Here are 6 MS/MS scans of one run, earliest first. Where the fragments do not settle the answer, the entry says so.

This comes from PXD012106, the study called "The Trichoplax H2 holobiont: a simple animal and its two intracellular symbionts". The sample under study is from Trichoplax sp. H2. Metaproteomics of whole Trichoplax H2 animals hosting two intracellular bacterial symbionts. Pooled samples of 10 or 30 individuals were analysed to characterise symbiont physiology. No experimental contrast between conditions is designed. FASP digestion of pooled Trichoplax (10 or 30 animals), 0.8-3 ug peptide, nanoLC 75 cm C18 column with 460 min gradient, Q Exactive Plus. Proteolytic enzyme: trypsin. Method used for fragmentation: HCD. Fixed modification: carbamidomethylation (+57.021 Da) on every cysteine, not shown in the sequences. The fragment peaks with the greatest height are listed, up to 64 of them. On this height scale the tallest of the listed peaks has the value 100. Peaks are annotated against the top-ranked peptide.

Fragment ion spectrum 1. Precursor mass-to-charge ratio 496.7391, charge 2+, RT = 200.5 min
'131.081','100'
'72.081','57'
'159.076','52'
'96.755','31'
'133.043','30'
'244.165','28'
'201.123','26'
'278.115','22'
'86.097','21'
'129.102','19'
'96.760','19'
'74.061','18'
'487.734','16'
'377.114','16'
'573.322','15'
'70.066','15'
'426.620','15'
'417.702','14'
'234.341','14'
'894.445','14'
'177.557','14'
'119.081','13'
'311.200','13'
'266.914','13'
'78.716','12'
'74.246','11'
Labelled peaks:
244.165,y2 +PK
573.322,y5 +DIT
417.702,y7²⁺ +TC
159.076,b2 +SA
129.102,y1-H2O
131.081,a2
487.734,parent-H2O²⁺
377.114,internal TCD
70.066,immonium P
74.061,immonium T
86.097,immonium L/I
133.043,immonium C(cam)
Plausible peptides:
#1 SATCDITPK [probable, 90%]

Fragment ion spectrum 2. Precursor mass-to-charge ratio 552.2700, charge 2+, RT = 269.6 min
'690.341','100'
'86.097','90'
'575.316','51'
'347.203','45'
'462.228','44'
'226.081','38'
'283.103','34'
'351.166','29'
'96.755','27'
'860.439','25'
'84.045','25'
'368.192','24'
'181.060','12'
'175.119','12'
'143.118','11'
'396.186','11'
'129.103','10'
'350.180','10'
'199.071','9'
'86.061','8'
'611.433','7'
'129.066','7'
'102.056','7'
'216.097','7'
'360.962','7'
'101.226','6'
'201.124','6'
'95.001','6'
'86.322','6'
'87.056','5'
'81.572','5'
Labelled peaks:
175.119,y1 +R
347.203,y3 +AT
462.228,y4 +D
575.316,y5 +I
690.341,y6 +D
860.439,y8 +GL
226.081,b2-H2O
283.103,b3-H2O
396.186,b4-H2O
102.056,a1
216.097,a2
84.045,immonium E-H2O
86.097,immonium L/I
87.056,immonium N
Plausible peptides:
#1 ENGLDIDATR [secure, 99%]

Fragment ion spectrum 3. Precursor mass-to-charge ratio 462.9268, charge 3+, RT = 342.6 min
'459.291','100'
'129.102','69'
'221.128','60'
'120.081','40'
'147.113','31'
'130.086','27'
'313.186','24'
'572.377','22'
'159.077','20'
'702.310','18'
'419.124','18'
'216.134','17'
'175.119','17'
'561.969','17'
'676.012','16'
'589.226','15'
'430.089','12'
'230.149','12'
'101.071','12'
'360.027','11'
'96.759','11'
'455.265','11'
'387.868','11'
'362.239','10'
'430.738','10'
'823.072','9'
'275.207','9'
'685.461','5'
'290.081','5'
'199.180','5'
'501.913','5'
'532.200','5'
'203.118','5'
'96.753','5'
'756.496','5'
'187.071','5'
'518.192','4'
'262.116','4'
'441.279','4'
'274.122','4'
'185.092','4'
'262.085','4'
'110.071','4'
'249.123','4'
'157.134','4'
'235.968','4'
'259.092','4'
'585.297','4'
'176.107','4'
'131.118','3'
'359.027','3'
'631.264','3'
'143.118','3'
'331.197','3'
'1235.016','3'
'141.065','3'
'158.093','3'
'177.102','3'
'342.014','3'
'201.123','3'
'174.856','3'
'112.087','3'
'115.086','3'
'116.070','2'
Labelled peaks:
147.113,y1 +K
275.207,y2 +K
362.239,y3 +S
459.291,y4 +P
230.149,y4²⁺
572.377,y5 +I
685.461,y6 +I
756.496,y7 +A
274.122,b2 +IC
532.200,b4 +EE
702.310,b6 +VA
129.102,y1-H2O
130.086,y1-NH3
441.279,y4-H2O
313.186,internal PSK
419.124,internal CEE
518.192,internal CEEV
Plausible peptides:
#1 ICEEVAIIPSKK [secure, 99%]

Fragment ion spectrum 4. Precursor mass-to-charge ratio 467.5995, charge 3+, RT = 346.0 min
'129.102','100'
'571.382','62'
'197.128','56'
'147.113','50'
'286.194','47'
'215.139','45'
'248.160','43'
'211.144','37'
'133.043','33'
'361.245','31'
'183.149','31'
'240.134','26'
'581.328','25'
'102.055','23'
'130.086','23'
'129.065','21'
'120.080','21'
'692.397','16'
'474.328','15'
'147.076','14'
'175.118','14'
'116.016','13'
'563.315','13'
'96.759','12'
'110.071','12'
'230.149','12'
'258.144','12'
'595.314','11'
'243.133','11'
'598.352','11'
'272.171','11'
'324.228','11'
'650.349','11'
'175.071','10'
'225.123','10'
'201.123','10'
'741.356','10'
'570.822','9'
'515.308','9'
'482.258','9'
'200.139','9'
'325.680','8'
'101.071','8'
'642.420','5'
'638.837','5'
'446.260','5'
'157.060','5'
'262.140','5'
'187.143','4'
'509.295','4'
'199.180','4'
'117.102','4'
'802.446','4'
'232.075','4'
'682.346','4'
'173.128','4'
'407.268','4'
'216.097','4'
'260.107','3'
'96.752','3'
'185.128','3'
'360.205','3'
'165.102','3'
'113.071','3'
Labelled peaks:
147.113,y1 +K
248.160,y2 +T
361.245,y3 +I
474.328,y4 +I
571.382,y5 +P
286.194,y5²⁺
642.420,y6 +A
802.446,y7 +C
515.308,y9²⁺ +KV
243.133,b2 +EL
129.102,y1-H2O
130.086,y1-NH3
230.149,y2-H2O
570.822,y10-H2O²⁺
225.123,b2-H2O
482.258,b4-H2O
581.328,b5-H2O
741.356,b6-H2O
102.055,a1
215.139,a2
183.149,internal PI-CO
211.144,internal PI
232.075,internal CA
240.134,internal EK-H2O
258.144,internal EK
260.107,internal VC
324.228,internal PII
133.043,immonium C(cam)
Plausible peptides:
#1 ELEKVCAPIITK [secure, 99%]

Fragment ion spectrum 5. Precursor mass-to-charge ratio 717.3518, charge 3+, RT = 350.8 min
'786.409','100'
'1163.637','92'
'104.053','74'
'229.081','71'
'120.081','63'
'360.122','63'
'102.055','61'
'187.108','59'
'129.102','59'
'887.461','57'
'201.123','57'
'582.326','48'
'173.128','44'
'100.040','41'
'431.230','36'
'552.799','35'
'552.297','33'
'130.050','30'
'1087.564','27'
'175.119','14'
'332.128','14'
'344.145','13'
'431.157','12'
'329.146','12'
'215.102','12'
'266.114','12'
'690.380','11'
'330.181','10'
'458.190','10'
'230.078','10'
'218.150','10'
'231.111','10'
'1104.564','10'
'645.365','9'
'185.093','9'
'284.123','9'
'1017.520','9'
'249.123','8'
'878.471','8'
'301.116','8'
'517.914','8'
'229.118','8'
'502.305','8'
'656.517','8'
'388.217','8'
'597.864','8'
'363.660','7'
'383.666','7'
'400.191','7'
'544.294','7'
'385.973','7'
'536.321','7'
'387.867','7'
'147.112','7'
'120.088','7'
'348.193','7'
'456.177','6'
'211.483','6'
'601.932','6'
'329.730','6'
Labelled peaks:
147.112,y1 +K
218.150,y2 +A
690.380,y7
1163.637,y11
582.326,y11²⁺
100.040,b1 +(+42.01)-G
229.081,b2 +E
360.122,b3 +M
431.157,b4 +A
129.102,y1-H2O
201.123,y2-NH3
887.461,y17-NH3²⁺
332.128,a3
187.108,internal DV-CO
215.102,internal DV
229.118,internal VE
230.078,internal ND
231.111,internal TF-H2O
249.123,internal TF
301.116,internal AND
329.146,internal NDV
344.145,internal DVE
458.190,internal NDVE
102.055,immonium E
104.053,immonium M
120.081,immonium F
Plausible peptides:
#1 (+42.01)-GEMANDVEVPTFKGEGTKAK [probable, 90%]

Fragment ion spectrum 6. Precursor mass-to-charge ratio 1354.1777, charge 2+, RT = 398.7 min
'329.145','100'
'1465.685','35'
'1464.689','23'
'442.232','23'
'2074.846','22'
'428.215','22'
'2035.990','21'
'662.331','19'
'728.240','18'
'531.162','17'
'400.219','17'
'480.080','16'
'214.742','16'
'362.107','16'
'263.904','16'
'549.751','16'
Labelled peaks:
662.331,y6
1464.689,y13
329.145,b3 +VND
428.215,b4 +V
2035.990,y19-H2O
400.219,a4
442.232,internal NDVI
1465.685,y13 isotope
Plausible peptides:
#1 VNDVILGGTFQVGEWDTTLDADITK [uncertain, 60%]
#2 other [uncertain, 40%]